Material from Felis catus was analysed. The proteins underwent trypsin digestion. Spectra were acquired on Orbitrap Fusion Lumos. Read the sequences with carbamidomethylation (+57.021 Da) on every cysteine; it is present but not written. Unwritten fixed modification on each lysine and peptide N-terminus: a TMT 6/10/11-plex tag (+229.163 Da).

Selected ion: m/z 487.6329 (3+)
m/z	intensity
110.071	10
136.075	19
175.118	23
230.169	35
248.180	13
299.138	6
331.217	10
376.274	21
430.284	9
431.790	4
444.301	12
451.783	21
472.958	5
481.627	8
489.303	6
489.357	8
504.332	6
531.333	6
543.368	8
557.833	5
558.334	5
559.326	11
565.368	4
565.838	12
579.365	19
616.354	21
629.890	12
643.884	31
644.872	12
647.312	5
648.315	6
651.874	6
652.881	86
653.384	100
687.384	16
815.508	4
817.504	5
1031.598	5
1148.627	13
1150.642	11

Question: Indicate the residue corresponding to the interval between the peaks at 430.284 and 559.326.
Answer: The spacing comes out at 129.042. That corresponds to glutamate (E), residue mass 129.043.

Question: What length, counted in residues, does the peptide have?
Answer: A total of 9 residues.

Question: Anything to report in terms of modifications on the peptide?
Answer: No, nothing to report.

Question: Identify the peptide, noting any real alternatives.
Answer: TVEGALKER
Assignment confidence: near certain
Other possibilities: -

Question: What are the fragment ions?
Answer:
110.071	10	?
136.075	19	?
175.118	23	y_1
230.169	35	whole tag
248.180	13	?
299.138	6	?
331.217	10	b_1
376.274	21	?
430.284	9	b_2
431.790	4	?
444.301	12	?
451.783	21	y_6(2+)
472.958	5	?
481.627	8	p-H2O(3+)
489.303	6	?
489.357	8	?
504.332	6	?
531.333	6	a_3
543.368	8	?
557.833	5	?
558.334	5	?
559.326	11	b_3
565.368	4	?
565.838	12	y_8(2+)
579.365	19	b_7(2+)
616.354	21	?
629.890	12	?
643.884	31	b_8(2+)
644.872	12	?
647.312	5	?
648.315	6	?
651.874	6	?
652.881	86	?
653.384	100	?
687.384	16	b_5
815.508	4	?
817.504	5	?
1031.598	5	y_7
1148.627	13	?
1150.642	11	?

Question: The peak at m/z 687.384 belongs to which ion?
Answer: m/z 687.384 = b_5; the first 5 residues (TVEGA), charge 1+.

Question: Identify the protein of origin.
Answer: MICOS complex subunit MIC60 (IMMT, A0ABI7VZU1), residues 275 to 283.

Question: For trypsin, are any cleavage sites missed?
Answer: 1, after K7.

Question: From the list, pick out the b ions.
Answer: b1, b2, b3, b5, b7 and b8.